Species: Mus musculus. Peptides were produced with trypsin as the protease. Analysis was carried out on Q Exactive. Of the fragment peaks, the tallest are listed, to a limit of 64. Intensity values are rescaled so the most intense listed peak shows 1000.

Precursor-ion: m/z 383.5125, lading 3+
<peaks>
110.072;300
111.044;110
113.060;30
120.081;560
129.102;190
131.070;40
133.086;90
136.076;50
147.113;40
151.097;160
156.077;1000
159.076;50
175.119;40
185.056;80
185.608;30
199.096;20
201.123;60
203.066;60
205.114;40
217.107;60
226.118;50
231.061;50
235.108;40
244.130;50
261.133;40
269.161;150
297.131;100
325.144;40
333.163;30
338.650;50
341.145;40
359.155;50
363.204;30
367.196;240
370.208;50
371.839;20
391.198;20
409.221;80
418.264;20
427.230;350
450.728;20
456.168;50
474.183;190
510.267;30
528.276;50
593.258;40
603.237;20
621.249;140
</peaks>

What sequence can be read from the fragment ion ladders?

From precursor m/z 383.5125 and charge 3+, the neutral mass comes to 1147.516 Da.

Reading from the C-terminal end, the y series starts at water plus a proton (19.018):
y1 156.077: +137.059 = H
y2 269.161: +113.084 = L/I
y3 370.208: +101.047 = T
y4 427.230: +57.022 = G
y5 528.276: +101.046 = T
The last y ion falls 620.25 short of MH+, which corresponds to a stretch of undetermined residues

b series | from N-terminus | start H+ (1.007):
b2 231.061: +230.054 = perhaps D + D
b3 359.155: +128.094 = K
b4 474.183: +115.028 = D
b5 621.249: +147.066 = F

So far the sequence reads <gap 230.054>KDFTGTLH, with masses in place of the unread parts. L is written for L/I.

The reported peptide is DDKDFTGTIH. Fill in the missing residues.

Gap 230.054 -> DD (230.054)
The peptide's calculated mass is 1147.515 Da.

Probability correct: 99%
Marked peaks:
- H immonium, 110.07
- F immonium, 120.08
- y1, 156.08
- internal TG, 159.08
- y3^2, 185.61
- a2, 203.07
- y4-H2O^2, 205.11
- b2, 231.06
- internal DK, 244.13
- y2, 269.16
- b3-H2O, 341.15
- b3, 359.16
- y3, 370.21
- internal KDF, 391.20
- y4-H2O, 409.22
- y4, 427.23
- y8-H2O^2, 450.73
- b4-H2O, 456.17
- b4, 474.18
- y5-H2O, 510.27
- y5, 528.28
- a5, 593.26
- b5-H2O, 603.24
- b5, 621.25